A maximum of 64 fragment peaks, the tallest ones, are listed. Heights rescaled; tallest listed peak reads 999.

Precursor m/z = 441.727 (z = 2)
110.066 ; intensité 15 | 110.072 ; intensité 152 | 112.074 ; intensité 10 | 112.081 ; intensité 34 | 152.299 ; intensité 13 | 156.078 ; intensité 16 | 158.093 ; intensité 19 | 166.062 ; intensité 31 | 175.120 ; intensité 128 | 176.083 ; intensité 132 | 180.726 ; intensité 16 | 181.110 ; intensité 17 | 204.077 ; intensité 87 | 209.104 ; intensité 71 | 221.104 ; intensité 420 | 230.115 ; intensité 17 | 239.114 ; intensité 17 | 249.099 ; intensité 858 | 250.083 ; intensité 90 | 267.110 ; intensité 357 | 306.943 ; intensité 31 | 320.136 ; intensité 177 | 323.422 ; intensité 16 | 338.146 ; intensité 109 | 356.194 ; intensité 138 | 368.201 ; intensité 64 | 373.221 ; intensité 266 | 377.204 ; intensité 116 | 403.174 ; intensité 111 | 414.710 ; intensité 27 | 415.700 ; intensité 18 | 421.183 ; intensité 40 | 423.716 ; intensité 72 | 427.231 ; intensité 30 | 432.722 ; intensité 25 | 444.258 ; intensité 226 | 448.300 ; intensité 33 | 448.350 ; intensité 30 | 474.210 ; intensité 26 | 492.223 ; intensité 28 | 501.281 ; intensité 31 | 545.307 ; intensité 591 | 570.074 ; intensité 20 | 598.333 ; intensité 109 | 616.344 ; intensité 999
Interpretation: EHATAPTR (99%)
Mods: none | Chemical formula: C36H59N13O13 | Calculated mass: 881.4355 Da | Cleavages seen: 6 of 7 | Taxon: Homo sapiens | Order not shown by the fragments: P6-T7
Fragment assignments: 110.072 = Imm-H, 158.093 = y1-NH3, 175.120 = y1, 181.110 = internal HA-CO, 209.104 = internal HA, 239.114 = a2, 249.099 = b2-H2O, 267.110 = b2, 320.136 = b3-H2O, 338.146 = b3, 356.194 = y3-NH3, 368.201 = y7-H2O++, 373.221 = y3, 377.204 = y7++, 421.183 = b4-H2O, 427.231 = y4-NH3, 432.722 = precursor-H2O++, 444.258 = y4, 492.223 = b5-H2O, 545.307 = y5, 598.333 = y6-H2O, 616.344 = y6

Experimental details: The biological source of the sample is Homo sapiens. Fragment ions were generated by HCD.